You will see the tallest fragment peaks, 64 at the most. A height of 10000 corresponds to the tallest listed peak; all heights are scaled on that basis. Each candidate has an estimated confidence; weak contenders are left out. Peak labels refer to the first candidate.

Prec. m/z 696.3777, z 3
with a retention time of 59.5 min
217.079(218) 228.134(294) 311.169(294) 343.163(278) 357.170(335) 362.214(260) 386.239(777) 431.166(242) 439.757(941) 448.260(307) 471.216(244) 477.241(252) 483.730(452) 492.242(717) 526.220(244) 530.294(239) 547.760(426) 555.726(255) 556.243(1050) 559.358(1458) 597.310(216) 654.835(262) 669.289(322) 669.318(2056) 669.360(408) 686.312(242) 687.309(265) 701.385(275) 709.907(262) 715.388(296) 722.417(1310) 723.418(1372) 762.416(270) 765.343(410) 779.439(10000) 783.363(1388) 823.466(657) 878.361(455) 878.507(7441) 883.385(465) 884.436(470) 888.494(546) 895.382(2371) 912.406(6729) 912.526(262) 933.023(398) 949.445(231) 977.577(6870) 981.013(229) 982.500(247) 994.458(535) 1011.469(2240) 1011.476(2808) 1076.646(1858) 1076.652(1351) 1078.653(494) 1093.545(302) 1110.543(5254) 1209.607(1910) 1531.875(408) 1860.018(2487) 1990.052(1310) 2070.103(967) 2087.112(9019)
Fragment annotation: NL internal at 228.134, NEV internal at 343.163, y3-NH3 at 386.239, y8²⁺ at 439.757, NLNE internal at 471.216, b5 at 556.243, y5 at 559.358, b6 at 669.318, y13-NH3²⁺ at 701.385, y13²⁺ at 709.907, y6 at 722.417, y7-NH3 at 762.416, b7-H2O at 765.343, y7 at 779.439, b7 at 783.363, y15²⁺ at 823.466, y8 at 878.507, b8-NH3 at 895.382, b8 at 912.406, y9 at 977.577, b9-NH3 at 994.458, b9 at 1011.476, y10 at 1076.646, b10 at 1110.543, b11 at 1209.607, y14 at 1531.875, y18 at 1990.052, precursor at 2087.112
Best match: PESQNLNEVVVVGYGVQKK
Estimated confidence: secure
Calculated mass: 2086.1059 Da | Error: +2.6 ppm | Explained intensity: 78% | Backbone bonds with an ion: 12 of 18 | Protein match: TonB-linked outer membrane protein, SusC/RagA family (SAMN05444388_101374, A0A1M5GE35) | Precursor neutral mass: 2086.111 Da | Cleavage: one end was not made by the enzyme

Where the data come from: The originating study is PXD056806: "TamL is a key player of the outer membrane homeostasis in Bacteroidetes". The sample was prepared from Flavobacterium johnsoniae. Conditions of this sample: medium: CYE medium. Enzyme used for proteolysis: trypsin. Mass spectrometer used: timsTOF Pro.